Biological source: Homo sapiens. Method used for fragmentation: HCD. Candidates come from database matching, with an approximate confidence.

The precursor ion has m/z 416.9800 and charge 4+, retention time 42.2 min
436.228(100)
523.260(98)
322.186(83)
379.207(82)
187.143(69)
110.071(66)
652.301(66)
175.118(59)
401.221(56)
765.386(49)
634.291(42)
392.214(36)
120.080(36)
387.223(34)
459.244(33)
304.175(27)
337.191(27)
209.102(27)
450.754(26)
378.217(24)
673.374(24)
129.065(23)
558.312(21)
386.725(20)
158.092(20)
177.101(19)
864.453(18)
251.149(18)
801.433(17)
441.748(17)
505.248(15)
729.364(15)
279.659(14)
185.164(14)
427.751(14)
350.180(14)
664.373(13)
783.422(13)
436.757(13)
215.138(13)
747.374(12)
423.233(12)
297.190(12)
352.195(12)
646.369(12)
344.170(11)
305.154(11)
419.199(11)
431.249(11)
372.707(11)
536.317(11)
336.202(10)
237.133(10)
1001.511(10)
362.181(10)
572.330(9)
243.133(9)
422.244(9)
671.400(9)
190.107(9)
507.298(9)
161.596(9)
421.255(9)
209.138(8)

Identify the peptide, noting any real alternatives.
GATIHALHVLESGGFR
Estimated confidence: good

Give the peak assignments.
  110.071 H immonium
  120.080 F immonium
  129.065 b2
  158.092 y1-NH3
  161.596 y2++
  175.118 y1
  187.143 int TI-CO
  190.107 y3++
  209.102 int HA
  209.138 int HV-CO
  215.138 int TI
  237.133 int HV
  243.133 int LE
  251.149 int IH
  304.175 y2-H2O
  322.186 y2
  352.195 int TIH
  362.181 y3-NH3
  379.207 y3
  392.214 b8-H2O++
  401.221 b8++
  419.199 y4-NH3
  421.255 int ALHV
  423.233 int ATIH
  436.228 y4
  441.748 b9-H2O++
  450.754 b9++
  459.244 int HALH
  505.248 y5-H2O
  507.298 b10++
  523.260 y5
  634.291 y6-H2O
  646.369 b7-H2O
  652.301 y6
  664.373 b7
  747.374 y7-H2O
  765.386 y7
  783.422 b8-H2O
  801.433 b8
  864.453 y8
  1001.511 y9